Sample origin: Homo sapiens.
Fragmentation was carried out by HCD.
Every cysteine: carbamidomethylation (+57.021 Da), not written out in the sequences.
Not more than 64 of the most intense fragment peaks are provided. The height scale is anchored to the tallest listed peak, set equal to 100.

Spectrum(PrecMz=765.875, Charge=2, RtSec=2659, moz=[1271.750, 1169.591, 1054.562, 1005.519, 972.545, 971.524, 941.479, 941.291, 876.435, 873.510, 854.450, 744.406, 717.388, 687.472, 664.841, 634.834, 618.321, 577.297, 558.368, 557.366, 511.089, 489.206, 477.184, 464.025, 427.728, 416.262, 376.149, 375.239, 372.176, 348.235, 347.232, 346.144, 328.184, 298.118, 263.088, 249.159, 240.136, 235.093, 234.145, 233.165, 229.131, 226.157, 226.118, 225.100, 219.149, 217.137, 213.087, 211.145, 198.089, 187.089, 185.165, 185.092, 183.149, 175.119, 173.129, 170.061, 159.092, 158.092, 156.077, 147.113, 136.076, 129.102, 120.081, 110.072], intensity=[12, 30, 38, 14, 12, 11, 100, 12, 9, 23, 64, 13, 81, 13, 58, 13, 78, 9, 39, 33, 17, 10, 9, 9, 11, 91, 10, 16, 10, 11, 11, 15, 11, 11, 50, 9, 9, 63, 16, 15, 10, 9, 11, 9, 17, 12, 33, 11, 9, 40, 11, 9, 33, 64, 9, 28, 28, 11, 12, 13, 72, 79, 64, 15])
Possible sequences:
  MMVDLSHVSDAVAR - 99%
Modifications: none | Intensity explained: 46% | Bond coverage: 9 of 13 | Source protein: Dipeptidase 2 (DPEP2, Q9H4A9) | Location: 255-268 | Organism: Homo sapiens | Observed mass: 1529.735 Da
Identified fragments: 110.072 is H immonium; 158.092 is y1-NH3; 175.119 is y1; 225.100 is int(SH); 229.131 is y2-NH3; 235.093 is a2; 263.088 is b2; 328.184 is int(VDL); 346.144 is int(MVD); 416.262 is y4; 427.728 is y8++; 477.184 is b4; 618.321 is y6; 634.834 is y12++; 717.388 is y7; 854.450 is y8; 941.479 is y9; 1054.562 is y10; 1169.591 is y11